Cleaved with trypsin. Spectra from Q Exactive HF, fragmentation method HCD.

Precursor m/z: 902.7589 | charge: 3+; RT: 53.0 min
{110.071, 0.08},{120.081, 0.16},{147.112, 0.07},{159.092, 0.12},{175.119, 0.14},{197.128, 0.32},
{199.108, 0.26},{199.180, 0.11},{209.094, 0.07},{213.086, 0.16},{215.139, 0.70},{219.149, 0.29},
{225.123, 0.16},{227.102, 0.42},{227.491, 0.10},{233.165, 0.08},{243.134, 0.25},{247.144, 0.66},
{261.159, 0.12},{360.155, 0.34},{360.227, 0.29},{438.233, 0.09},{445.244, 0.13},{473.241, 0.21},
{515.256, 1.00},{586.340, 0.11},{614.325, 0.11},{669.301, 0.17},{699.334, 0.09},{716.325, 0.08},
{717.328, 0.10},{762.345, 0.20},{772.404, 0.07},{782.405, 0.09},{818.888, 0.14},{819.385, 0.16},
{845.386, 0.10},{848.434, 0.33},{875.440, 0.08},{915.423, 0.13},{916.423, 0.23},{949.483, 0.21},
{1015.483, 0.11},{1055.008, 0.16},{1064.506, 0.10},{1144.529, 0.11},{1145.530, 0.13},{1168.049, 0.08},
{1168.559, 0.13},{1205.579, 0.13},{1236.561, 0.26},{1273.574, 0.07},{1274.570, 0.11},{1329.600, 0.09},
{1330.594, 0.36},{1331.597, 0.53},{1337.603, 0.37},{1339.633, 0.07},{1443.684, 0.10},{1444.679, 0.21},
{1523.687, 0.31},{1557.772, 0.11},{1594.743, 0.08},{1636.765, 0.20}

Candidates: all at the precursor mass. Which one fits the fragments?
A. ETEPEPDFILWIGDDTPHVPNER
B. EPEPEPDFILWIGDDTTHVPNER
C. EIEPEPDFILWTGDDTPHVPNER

EIEPEPDFILWTGDDTPHVPNER (C).

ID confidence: confident, 99%
Labelled peaks: y1 = 175.119 | y4 = 515.256 | y5 = 614.325 | y7 = 848.434 | y8 = 949.483 | y9 = 1064.506 | y11 = 1236.561 | y12 = 1337.603 | y12(2+) = 669.301 | y13 = 1523.687 | y13(2+) = 762.345 | y14 = 1636.765 | y14(2+) = 818.888 | y18(2+) = 1055.008 | y20(2+) = 1168.049 | b2 = 243.134 | b2-H2O = 225.123 | a2 = 215.139 | VP internal = 197.128 | TP internal = 199.108 | EP-H2O internal = 209.094 | PD internal = 213.086 | EP internal = 227.102 | FI-CO internal = 233.165 | FI internal = 261.159 | PDF internal = 360.155 | PDFI internal = 473.241 | PEPDFI internal = 699.334 | PDFILW internal = 772.404 | immonium H = 110.071 | immonium F = 120.081 | immonium W = 159.092 | y14(2+) iso1 = 819.385 | y20(2+) iso1 = 1168.559